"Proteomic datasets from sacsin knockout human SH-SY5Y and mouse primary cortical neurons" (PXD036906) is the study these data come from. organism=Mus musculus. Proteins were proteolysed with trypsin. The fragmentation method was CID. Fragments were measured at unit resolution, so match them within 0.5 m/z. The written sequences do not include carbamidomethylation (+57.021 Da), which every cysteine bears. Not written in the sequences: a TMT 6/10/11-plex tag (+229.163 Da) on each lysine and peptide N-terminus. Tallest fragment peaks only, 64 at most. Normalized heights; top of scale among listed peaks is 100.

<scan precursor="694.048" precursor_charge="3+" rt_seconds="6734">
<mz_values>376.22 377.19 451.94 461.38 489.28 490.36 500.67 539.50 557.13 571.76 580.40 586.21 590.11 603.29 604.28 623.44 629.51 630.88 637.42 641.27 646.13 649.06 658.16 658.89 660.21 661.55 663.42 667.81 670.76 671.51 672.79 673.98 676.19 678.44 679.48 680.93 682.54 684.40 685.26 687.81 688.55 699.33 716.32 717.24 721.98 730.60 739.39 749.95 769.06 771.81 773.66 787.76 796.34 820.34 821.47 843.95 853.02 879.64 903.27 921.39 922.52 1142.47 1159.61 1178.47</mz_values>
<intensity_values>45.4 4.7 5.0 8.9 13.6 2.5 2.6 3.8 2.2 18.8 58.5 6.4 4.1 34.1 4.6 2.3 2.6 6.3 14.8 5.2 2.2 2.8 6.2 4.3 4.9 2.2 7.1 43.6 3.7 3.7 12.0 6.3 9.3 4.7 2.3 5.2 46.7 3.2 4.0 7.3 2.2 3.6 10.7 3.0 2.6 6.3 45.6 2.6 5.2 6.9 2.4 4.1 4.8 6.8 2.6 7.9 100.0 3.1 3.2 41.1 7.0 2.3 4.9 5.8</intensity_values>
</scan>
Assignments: y1 (376.22); y1 isotope (377.19); b6++ (461.38); y2 (489.28); y2 isotope (490.36); y7-NH3++ or y7-H2O++ (571.76); y7++ (580.40); b3 (586.21); y3 (603.29); y3 isotope (604.28); y8++ (630.88); b9++ (682.54); y4-NH3 (699.33); y4 (716.32); y4 isotope (717.24); b10++ (739.39); b5 (820.34); b5 isotope (821.47); b12++ (853.02); b6 (921.39); b6 isotope (922.52); y7 (1159.61); b8 (1178.47)
Candidates:
  QLDSFTPCWLNLK, 0.99
Matched intensity: 68%; Bond coverage: 8 of 12; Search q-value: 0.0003; Organism: Mus musculus; Neutral mass: 2079.122 Da; Order not shown by the fragments: Q1-D3, S4-F5, P7-C8